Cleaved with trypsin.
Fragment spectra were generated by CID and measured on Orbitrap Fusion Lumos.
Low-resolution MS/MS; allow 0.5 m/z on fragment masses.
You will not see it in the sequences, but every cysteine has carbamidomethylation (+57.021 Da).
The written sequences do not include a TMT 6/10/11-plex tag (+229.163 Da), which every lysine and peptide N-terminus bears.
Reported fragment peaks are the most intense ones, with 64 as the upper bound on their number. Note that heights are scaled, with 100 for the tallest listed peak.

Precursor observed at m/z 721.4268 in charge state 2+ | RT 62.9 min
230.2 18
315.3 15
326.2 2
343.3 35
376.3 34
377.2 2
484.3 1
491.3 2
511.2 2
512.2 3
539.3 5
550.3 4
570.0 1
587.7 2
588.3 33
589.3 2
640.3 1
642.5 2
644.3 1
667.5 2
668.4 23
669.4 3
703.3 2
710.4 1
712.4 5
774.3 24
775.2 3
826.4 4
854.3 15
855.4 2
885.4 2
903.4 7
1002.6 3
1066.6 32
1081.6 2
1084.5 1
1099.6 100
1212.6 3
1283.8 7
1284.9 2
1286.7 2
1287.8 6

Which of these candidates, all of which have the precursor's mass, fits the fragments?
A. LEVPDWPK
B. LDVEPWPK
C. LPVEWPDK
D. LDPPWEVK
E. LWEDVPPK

Answer: C, LPVEWPDK. Matches (b and y ions) = 7 for A, 6 for B, 13 for C, 5 for D and 7 for E.

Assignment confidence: very strong
Peak annotations:
1099.6: y7
343.3: b1
376.3: y1
588.3: y3
1066.6: b7
774.3: y4
668.4: b4
854.3: b5
315.3: a1
903.4: y5
539.3: b3
712.4: precursor-18^2+
550.3: y7^2+
826.4: a5
775.2: y4 13C
1002.6: y6
669.4: b4 13C
589.3: y3 13C
1081.6: y7-18
855.4: b5 13C
491.3: y2
377.2: y1 13C